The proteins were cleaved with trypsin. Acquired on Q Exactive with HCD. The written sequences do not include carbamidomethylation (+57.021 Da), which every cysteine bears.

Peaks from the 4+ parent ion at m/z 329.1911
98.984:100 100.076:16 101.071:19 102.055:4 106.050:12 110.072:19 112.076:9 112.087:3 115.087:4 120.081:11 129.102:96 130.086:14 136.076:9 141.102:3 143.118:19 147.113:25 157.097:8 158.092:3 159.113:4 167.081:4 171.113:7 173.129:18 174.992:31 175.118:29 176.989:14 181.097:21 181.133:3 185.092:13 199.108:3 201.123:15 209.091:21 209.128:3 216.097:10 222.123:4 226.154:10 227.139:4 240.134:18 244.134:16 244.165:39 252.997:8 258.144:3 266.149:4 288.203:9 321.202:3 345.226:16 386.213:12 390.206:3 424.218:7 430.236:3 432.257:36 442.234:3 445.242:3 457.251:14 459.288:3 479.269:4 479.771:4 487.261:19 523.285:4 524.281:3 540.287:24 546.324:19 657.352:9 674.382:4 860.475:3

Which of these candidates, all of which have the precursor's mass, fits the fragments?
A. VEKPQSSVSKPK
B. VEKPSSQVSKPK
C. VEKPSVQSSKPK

It is C, VEKPSVQSSKPK.

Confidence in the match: 0.99
Assigned peaks:
| m/z | ion |
|---|---|
| 101.07 | immonium Q |
| 102.06 | immonium E |
| 129.10 | y1-H2O |
| 130.09 | y1-NH3 |
| 147.11 | y1 |
| 201.12 | a2 |
| 226.15 | y2-H2O |
| 227.14 | y2-NH3 |
| 244.17 | y2 |
| 459.29 | y4 |
| 479.27 | y9^2+ |
| 479.77 | y9^2+ 13C |
| 523.29 | b5-H2O |
| 546.32 | y5 |
| 657.35 | y6-NH3 |
| 674.38 | y6 |
| 860.48 | y8 |